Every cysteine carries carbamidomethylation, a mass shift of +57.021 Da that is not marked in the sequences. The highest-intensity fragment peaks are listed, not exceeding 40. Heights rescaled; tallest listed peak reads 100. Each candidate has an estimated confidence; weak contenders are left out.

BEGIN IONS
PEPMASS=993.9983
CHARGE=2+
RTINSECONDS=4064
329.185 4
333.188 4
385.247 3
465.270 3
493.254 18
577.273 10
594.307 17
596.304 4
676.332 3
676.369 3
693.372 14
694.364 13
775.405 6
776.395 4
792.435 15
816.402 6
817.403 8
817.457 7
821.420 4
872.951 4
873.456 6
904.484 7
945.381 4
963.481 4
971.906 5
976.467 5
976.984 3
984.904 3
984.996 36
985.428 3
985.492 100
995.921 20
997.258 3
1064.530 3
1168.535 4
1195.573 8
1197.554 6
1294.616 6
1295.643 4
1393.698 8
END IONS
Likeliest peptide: QNLHTVVCMSPIGEVFR 99%
PTMs: only the fixed ones | Formula: C86H139N25O25S2 | Precursor error: +0.3 ppm | Bond coverage: 8 of 16 | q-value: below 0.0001
Interpreted peaks: b4 493.254; b5-NH3 577.273; b5 594.307; b6-NH3 676.332; b6 693.372; b7-NH3 775.405; b7 792.435; y14++ 816.402; y7 817.457; y15++ 872.951; y15++ 13C 873.456; y8 904.484; parent-H2O++ 984.996; parent-NH3++ 985.492; y10 1195.573; y11 1294.616; y12 1393.698

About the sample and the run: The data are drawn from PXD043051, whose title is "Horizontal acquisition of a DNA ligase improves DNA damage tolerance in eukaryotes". organism=Adineta vaga. Sample conditions: material: whole animal soluble protein extract. Digestion enzyme: trypsin. Measured on timsTOF Pro.